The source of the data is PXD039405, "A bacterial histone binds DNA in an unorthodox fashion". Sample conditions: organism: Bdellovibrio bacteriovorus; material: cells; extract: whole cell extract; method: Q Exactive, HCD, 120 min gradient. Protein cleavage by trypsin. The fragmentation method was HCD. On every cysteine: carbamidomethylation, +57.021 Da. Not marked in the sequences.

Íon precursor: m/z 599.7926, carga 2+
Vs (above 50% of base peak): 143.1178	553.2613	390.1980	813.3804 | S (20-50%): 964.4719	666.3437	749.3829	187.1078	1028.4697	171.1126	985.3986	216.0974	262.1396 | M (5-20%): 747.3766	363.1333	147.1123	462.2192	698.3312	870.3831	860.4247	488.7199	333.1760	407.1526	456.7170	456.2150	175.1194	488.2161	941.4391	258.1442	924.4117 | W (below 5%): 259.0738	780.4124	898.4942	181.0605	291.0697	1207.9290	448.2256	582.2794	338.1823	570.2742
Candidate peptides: {"GISQM(+15.99)IYGADK": "very strong"}
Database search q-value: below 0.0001; From protein: LysM domain-containing protein (B9G79_17925, A0A1Z3NCX2); Precursor neutral mass: 1197.571 Da; Residues whose order the peaks leave open: G1-I2
Fragment ions:
143.1178	a2
147.1123	y1
171.1126	b2
216.0974	int(SQ)
258.1442	b3
262.1396	y2
333.1760	y3
363.1333	int(SQM(+15.99))
390.1980	y4
407.1526	int(YGAD)
462.2192	y8-H2O^2
553.2613	y5
666.3437	y6
749.3829	y7-CH4SO
813.3804	y7
924.4117	y8-NH3
941.4391	y8
964.4719	y9-CH4SO
1028.4697	y9